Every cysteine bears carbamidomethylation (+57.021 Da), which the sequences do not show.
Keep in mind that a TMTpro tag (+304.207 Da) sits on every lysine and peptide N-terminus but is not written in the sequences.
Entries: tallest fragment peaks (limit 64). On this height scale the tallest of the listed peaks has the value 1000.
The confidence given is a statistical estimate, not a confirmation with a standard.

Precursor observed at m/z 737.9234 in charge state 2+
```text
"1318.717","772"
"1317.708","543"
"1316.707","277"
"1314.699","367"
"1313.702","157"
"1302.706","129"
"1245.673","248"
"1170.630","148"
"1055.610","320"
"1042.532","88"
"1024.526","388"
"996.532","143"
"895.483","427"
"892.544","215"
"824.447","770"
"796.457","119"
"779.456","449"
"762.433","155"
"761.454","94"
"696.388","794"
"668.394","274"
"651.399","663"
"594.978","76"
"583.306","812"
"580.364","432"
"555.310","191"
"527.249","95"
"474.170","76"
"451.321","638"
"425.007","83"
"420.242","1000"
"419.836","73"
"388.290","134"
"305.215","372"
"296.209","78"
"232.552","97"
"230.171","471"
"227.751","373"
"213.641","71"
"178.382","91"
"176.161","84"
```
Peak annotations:
y1+ +K 451.321
y2+ +E 580.364
y3+ +A 651.399
y4+ +Q 779.456
y5+ +L 892.544
y6+ +Y 1055.610
b1+ +D 420.242
b2+ +Y 583.306
b3+ +L 696.388
b4+ +Q 824.447
b5+ +A 895.483
b6+ +E 1024.526
y4-H2O+ 761.454
y4-NH3+ 762.433
a2+ 555.310
a3+ 668.394
a4+ 796.457
a6+ 996.532
cleaved tag 305.215
Rank 1: DYLQAEK (0.99)
Formula: C54[13C]14H109N11[15N]4O20
Theoretical neutral mass: 1473.8324 Da
Intensity explained: 65%
From protein: Superkiller complex protein 3 (SKIC3, Q6PGP7)
Location: 435-441
Taxon: Homo sapiens
Order not shown by the fragments: none

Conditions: The sample was prepared from Homo sapiens. Sample conditions: material: cells. Enzyme: trypsin. Note that fragmentation was by HCD.